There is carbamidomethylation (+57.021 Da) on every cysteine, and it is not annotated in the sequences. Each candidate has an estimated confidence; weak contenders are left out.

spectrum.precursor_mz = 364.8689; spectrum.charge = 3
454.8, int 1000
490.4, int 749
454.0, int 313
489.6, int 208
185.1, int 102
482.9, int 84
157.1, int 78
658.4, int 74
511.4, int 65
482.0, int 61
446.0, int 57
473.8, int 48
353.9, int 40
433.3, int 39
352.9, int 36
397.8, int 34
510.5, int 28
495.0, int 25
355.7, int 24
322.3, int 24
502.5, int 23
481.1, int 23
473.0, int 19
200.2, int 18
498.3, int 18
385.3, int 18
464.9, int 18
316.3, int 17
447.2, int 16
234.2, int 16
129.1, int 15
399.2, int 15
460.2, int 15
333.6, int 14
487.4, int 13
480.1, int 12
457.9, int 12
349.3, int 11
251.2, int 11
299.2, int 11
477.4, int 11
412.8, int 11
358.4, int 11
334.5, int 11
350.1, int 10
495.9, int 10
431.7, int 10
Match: LANK(+8.01)PNFDR(+10.01)
How sure: high, 99%
Alternative assignments: none close
Theoretical neutral mass: 1091.5843 Da
Mass error: +0.6 ppm
Explained intensity: 58%
Backbone bonds with an ion: 2 of 8
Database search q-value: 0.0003
Protein: 2,3-bisphosphoglycerate-independent phosphoglycerate mutase (gpmI, P64269)
Protein positions: 27-35
Species: Staphylococcus aureus
Neutral mass: 1091.585 Da
Stretches of unproven order: A2-K4, P5-R9
Fragment annotation: 157.1 = a(2), 185.1 = y(1) or b(2), 454.8 = y(7)^2 or b(8)^2, 490.4 = y(8)^2, 658.4 = y(5)

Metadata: Sample organism: Staphylococcus aureus subsp. aureus str. Newman. Cleaved with trypsin. The technique used to fragment the peptides was CID. Fragment tolerance: 0.5 m/z.